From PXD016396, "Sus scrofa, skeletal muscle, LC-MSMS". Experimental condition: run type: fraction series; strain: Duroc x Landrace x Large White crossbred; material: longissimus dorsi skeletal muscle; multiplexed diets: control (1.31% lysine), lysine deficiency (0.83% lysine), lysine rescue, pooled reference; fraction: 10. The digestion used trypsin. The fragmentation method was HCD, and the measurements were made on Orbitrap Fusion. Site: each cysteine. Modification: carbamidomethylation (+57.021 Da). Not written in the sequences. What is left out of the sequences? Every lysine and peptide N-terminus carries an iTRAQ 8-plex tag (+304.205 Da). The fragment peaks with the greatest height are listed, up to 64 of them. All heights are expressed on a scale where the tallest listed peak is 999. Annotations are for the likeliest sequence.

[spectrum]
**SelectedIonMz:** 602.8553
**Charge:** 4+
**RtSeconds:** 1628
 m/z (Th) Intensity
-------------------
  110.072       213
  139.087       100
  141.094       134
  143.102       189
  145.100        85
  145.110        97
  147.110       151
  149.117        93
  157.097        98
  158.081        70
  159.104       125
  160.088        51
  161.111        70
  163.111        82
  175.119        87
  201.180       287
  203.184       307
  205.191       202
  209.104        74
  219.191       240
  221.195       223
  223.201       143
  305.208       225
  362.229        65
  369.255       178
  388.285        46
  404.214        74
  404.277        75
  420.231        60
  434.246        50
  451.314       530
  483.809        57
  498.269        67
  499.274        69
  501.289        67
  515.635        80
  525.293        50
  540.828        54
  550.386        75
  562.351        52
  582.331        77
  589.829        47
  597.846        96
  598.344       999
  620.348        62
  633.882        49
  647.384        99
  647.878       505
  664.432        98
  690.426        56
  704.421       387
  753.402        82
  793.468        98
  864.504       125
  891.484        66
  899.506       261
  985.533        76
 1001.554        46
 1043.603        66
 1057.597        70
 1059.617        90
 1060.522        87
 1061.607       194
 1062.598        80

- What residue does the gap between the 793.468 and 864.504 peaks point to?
  Gap of 71.036 observed, consistent with residue mass 71.037 for alanine (A).

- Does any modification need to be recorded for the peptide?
  Modifications to report: none.

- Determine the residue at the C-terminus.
  Lysine, written K.

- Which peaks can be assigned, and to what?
  451.314 (y1), 550.386 (y2), 664.432 (y3), 793.468 (y4), 864.504 (y5), 1001.554 (y6), 501.289 (y6²⁺), 369.255 (b1²⁺), 483.809 (b3²⁺), 540.828 (b4²⁺), 598.344 (b5²⁺), 647.878 (b6²⁺), 704.421 (b7²⁺), 515.635 (b8³⁺), 582.331 (b10³⁺), 620.348 (b11³⁺), 589.829 (b5-NH3²⁺), 209.104 (internal HA), 110.072 (H immonium)

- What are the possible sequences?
  KTQNDVLHAENVK
Estimated probability: 0.99
Runners-up: none

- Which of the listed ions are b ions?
  b1, b3, b4, b5, b6, b7, b8, b10 and b11.

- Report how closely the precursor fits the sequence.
  The calculated m/z equals 602.8561; accordingly, the error equals -1.3 ppm.

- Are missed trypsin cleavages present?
  The count is 1, after K1.